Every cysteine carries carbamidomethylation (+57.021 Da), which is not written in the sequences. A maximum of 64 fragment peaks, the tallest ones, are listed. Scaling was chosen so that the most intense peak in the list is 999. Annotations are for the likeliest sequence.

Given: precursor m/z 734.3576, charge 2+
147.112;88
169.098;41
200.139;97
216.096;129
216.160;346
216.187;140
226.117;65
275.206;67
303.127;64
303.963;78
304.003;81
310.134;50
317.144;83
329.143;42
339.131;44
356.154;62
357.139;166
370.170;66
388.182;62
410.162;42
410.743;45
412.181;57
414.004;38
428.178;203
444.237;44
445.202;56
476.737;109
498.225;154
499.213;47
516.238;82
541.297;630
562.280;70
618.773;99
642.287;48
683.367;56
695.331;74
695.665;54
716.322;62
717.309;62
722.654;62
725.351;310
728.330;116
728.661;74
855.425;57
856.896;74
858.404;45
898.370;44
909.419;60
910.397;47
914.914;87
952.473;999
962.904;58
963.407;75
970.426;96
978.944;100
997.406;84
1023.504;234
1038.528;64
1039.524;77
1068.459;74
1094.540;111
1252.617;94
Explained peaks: {"y1": 147.11, "y4": 444.24, "y5": 541.30, "y7": 683.37, "y9": 855.43, "y10": 952.47, "y10 2+": 476.74, "y11": 1023.50, "y12": 1094.54, "y14": 1252.62, "b2": 216.10, "b3": 303.13, "b5": 445.20, "b6": 516.24, "b4-H2O": 356.15, "b4-NH3": 357.14, "b5-NH3": 428.18, "b6-H2O": 498.23, "b6-NH3": 499.21, "parent-H2O 2+": 725.35, "int. AP": 169.10, "int. APG": 226.12, "int. SSAA": 317.14, "int. PGDAA": 412.18}
What it could be: {"QSSAAAPGDAAPPAEK": 0.99}
Modified residues: none; Elemental formula: C61H98N18O24; Error: +0.3 ppm; Backbone bonds with an ion: 10 of 15; Protein: Serine/threonine-protein phosphatase 1 regulatory subunit 10 (PPP1R10, E1BF96); Taxon: Bos taurus; Precursor neutral mass: 1466.701 Da; Stretches of unproven order: Q1-S2, G8-D9, P13-E15

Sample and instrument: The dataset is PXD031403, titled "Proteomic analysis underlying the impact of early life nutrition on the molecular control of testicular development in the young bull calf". Sample source (organism): Bos taurus. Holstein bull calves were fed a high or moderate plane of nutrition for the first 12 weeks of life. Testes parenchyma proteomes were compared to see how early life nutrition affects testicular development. Sample conditions: material: testes parenchyma. Enzymatic digestion was performed using trypsin. MS/MS on Q Exactive, fragmentation by HCD.